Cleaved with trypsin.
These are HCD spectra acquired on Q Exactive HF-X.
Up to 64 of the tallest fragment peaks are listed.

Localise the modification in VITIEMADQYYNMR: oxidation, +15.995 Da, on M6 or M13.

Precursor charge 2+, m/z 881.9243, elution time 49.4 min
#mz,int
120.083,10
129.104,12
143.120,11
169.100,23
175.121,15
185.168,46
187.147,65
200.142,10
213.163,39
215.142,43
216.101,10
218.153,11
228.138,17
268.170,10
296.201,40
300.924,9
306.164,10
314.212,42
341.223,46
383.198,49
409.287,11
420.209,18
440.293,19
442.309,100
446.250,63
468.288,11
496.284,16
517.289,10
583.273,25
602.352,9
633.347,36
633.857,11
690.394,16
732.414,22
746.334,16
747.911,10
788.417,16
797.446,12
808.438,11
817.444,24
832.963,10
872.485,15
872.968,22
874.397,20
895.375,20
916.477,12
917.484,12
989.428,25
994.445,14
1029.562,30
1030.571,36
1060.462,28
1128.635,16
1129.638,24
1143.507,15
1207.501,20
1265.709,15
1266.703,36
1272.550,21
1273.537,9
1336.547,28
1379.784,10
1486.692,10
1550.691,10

The site that agrees with y4 at 583.273, y7 at 989.428 and y8 at 1060.462 is M6 and not M13. Site = M6; peptide = VITIEM[+15.9949]ADQYYNMR.

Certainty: confident
Explained peaks: 175.121 = y1; 185.168 = a2; 213.163 = b2; 296.201 = b3-H2O; 306.164 = y2; 314.212 = b3; 409.287 = b4-H2O; 420.209 = y3; 583.273 = y4; 746.334 = y5; 874.397 = y6; 989.428 = y7; 1060.462 = y8; 1143.507 = y9-CH4SO; 1207.501 = y9; 1272.550 = y10-CH4SO; 1336.547 = y10; 1486.692 = y12-CH4SO; 1550.691 = y12